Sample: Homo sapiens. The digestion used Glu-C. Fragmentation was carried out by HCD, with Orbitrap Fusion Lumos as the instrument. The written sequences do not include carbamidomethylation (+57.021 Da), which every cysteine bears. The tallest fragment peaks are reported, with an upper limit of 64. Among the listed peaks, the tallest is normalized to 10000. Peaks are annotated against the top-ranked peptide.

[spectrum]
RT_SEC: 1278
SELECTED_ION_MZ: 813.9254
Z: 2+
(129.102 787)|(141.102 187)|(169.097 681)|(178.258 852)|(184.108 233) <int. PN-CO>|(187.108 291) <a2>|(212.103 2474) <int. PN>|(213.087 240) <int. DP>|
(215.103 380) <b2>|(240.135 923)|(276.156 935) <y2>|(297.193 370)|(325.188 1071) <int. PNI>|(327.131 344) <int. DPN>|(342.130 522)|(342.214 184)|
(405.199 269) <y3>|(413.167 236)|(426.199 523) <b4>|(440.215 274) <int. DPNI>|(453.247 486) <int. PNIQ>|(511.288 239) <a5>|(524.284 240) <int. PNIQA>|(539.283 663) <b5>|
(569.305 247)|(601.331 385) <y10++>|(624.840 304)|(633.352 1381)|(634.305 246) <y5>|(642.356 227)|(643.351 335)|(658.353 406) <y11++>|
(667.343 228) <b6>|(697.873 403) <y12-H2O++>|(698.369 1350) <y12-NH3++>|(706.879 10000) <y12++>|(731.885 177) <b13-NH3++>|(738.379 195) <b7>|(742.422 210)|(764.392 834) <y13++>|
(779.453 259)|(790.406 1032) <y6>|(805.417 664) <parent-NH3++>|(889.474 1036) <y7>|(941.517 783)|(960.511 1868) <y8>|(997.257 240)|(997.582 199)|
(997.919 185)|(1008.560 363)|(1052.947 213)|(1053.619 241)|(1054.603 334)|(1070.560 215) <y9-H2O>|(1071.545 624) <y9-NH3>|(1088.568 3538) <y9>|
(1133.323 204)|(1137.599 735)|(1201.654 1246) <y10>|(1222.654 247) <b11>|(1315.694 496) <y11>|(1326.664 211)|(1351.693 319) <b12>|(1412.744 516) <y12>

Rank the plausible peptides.
VDPNIQAVRTQEKE
Confidence: confident
Competing matches: -

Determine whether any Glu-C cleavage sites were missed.
The count is 1, after E12.